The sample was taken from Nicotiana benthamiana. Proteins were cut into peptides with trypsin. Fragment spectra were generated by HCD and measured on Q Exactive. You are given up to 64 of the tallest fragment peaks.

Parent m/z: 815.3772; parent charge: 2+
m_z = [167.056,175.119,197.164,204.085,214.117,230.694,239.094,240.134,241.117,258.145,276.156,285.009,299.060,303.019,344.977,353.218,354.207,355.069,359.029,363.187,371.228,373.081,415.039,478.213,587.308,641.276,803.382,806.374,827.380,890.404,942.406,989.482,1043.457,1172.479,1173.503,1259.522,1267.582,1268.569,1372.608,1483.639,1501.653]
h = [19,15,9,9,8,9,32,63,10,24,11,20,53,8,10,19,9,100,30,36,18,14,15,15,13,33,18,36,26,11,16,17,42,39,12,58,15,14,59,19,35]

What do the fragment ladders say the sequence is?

The neutral mass is 1628.740 Da for the 2+ precursor at m/z 815.3772.

y series, C-terminal residue first, counted from water plus a proton (19.018):
y2 276.156: +257.138 = a gap that fits E + K, or R + T (order open)
y3 363.187: +87.031 = S
y4 478.213: +115.026 = D
y5 641.276: +163.063 = Y
y7 827.380: +186.104 = a gap that fits S + V (order open)
y8 942.406: +115.026 = D
y9 1043.457: +101.051 = T
y11 1259.522: +216.065 = a gap that fits D + T, or E + S (order open)
y12 1372.608: +113.086 = L/I
y13 1501.653: +129.045 = E
What is left from the last y ion to MH+: 128.09 = K

Starting from a proton (1.007), the b series reads from the N-terminus:
b2 258.145: +257.138 = a gap that fits E + K, or R + T (order open)
b3 371.228: +113.083 = L/I
b5 587.308: +216.080 = a gap that fits D + T, or E + S (order open)
b7 803.382: +216.074 = a gap that fits D + T, or E + S (order open)
b8 890.404: +87.022 = S
b9 989.482: +99.078 = V
b11 1267.582: +278.100 = a gap that fits D + Y, or F + M (order open)
b13 1483.639: +216.057 = a gap that fits D + T, or E + S (order open)
Step from the final b ion to the whole peptide (MH+ - H2O): 128.10 = K

Across the two ladders, b 1483.639 to the complement of y 276.156: 129.04 = E

Partial sequence: KEL[gap 216.080]TDSVYDSEK. Each L may be isoleucine.

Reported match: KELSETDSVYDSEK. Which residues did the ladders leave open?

- SE: calculated 216.075, observed 216.080
Its calculated mass is 1628.742 Da, and the precursor gives 1628.740.

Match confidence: very strong, 99%
Peak labels:
- 240.134: b2-H2O
- 241.117: b2-NH3
- 258.145: b2
- 276.156: y2
- 353.218: b3-H2O
- 354.207: b3-NH3
- 363.187: y3
- 371.228: b3
- 478.213: y4
- 587.308: b5
- 641.276: y5
- 803.382: b7
- 806.374: precursor-H2O++
- 827.380: y7
- 890.404: b8
- 942.406: y8
- 989.482: b9
- 1043.457: y9
- 1172.479: y10
- 1259.522: y11
- 1267.582: b11
- 1372.608: y12
- 1483.639: b13
- 1501.653: y13